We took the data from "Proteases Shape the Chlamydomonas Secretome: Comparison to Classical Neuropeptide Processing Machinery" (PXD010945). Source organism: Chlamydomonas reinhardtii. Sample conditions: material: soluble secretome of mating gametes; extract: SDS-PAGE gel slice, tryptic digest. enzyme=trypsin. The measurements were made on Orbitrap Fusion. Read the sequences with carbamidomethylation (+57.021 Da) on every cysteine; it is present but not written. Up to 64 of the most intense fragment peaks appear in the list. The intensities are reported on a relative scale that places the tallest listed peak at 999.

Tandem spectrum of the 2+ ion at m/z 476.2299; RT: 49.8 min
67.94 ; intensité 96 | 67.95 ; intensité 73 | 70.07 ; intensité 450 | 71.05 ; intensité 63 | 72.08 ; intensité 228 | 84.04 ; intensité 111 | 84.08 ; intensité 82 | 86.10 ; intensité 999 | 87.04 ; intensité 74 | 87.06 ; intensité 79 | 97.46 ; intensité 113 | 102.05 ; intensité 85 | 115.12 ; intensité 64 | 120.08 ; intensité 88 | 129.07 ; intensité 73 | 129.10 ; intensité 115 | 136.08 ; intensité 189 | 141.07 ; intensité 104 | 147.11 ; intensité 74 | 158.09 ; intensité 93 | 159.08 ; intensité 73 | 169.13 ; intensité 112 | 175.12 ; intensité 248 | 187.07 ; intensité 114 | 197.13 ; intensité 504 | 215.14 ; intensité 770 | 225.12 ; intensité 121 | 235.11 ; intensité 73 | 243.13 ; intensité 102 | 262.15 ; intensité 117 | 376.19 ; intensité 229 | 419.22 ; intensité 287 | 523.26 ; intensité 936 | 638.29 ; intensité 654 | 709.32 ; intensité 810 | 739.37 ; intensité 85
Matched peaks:
ion	m/z
y1 +R	175.12
y2 +S	262.15
y3 +N	376.19
y4 +F	523.26
y5 +D	638.29
y6 +A	709.32
b2 +EL	243.13
y1-NH3	158.09
b2-H2O	225.12
a1	102.05
a2	215.14
int. AD-CO	159.08
int. AD	187.07
immonium E-H2O	84.04
immonium L/I	86.10
immonium N	87.06
immonium F	120.08
Best hit: ELADFNSR
Estimated confidence: near certain
Modifications: none
Chemical formula: C40H62N12O15
Monoisotopic mass: 950.4458 Da
Intensity explained: 66%
Bond coverage: 6 of 7
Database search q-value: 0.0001
Organism: Chlamydomonas reinhardtii
Measured neutral mass: 950.445 Da
Order not fixed by the main ion series: E1-L2